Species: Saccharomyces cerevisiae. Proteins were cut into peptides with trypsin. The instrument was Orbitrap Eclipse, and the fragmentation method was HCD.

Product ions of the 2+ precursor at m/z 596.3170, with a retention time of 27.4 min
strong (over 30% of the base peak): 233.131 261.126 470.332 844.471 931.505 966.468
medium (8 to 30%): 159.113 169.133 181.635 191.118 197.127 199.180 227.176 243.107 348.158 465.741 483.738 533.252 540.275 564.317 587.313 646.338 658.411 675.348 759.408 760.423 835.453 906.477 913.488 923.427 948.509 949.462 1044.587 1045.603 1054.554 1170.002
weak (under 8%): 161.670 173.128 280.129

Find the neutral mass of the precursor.
Computed: 1190.619 Da. Method: (m/z − 1.00728) × 2.

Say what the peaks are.
y4 (470.33), y6 +ST (658.41), y8 +GE (844.47), y9 +S (931.51), y10 +L (1044.59), b2 +M(+15.99)L (261.13), b3 +S (348.16), y9-H2O (913.49), b2-CH4SO (197.13), a2 (233.13), precursor-CH4SO²⁺ (564.32), precursor-H2O²⁺ (587.31), int(LL-CO) (199.18), int(LL) (227.18)

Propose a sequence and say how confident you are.
M(+15.99)LSGESTPLLK (prob. 99%)

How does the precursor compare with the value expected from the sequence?
Theoretical m/z = 596.3181, thus error = -1.9 ppm.

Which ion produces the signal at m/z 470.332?
m/z 470.332, ion y4, the last 4 residues (PLLK), charge 1+.

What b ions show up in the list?
b2 and b3.

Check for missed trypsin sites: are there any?
None present.